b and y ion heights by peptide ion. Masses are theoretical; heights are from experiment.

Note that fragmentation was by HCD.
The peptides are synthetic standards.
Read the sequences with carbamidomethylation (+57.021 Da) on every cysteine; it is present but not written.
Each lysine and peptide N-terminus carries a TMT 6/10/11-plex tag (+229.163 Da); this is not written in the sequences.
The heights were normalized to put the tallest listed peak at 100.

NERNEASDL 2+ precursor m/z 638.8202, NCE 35
132.102,3% <y1+>
247.129,6% <y2+>
334.161,2% <y3+>
344.213,4% <b1+>
372.204,5% <b4++>
436.725,18% <b5++>
472.243,5% <b6++>
473.256,8% <b2+>
515.759,8% <b7++>
573.273,100% <b8++>
804.385,4% <y7+>
872.442,2% <b5+>
943.479,2% <b6+>

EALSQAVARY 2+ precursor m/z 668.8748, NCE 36
182.081,9% <y1+>
338.182,6% <y2+>
359.213,43% <b1+>
409.219,6% <y3+>
430.250,37% <b2+>
508.288,6% <y4+>
543.334,37% <b3+>
578.338,37% <b9++>
579.325,9% <y5+>
630.366,23% <b4+>
707.383,11% <y6+>
758.425,54% <b5+>
794.416,31% <y7+>
829.462,100% <b6+>
907.500,26% <y8+>
928.530,37% <b7+>
978.537,63% <y9+>
999.567,17% <b8+>

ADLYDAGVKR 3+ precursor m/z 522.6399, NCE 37
175.119,32% <y1+>
266.692,1% <y2++>
301.207,4% <b1+>
344.737,2% <y4++>
380.256,100% <y5++>
416.234,28% <b2+>
437.769,1% <y6++>
519.301,3% <y7++>
529.318,24% <b3+>
575.843,21% <y8++>
633.356,6% <y9++>
688.467,2% <y4+>
692.382,11% <b4+>
696.400,15% <b9++>
759.504,4% <y5+>
807.409,55% <b5+>
874.531,4% <y6+>
878.446,3% <b6+>
935.467,9% <b7+>
1034.536,4% <b8+>
1037.594,2% <y7+>

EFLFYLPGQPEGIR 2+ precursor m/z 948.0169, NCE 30
175.119,9% <y1+>
345.224,27% <y3+>
359.213,45% <b1+>
506.281,36% <b2+>
571.320,18% <y5+>
619.365,55% <b3+>
766.434,55% <b4+>
853.453,100% <y8+>
929.497,55% <b5+>
966.537,27% <y9+>
1042.581,64% <b6+>
1129.600,27% <y10+>
1276.668,27% <y11+>
1536.821,9% <y13+>

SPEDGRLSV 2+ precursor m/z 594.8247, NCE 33
118.086,2% <y1+>
205.118,15% <y2+>
317.202,50% <b1+>
318.202,8% <y3+>
436.227,29% <b6++>
436.727,14% <y8++>
492.769,7% <b7++>
531.325,100% <y5+>
536.285,13% <b8++>
543.298,17% <b3+>
646.352,9% <y6+>
658.325,80% <b4+>
715.346,2% <b5+>
775.394,1% <y7+>
872.447,24% <y8+>

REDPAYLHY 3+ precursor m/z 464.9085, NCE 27
182.081,3% <y1+>
258.161,1% <b2++>
315.674,100% <b3++>
319.140,12% <y2+>
399.719,3% <b5++>
432.224,2% <y3+>
481.251,17% <b6++>
537.793,28% <b7++>
595.287,2% <y4+>
606.322,3% <b8++>
630.341,4% <b3+>
763.377,17% <y6+>
798.431,1% <b5+>
961.494,5% <b6+>
1074.578,2% <b7+>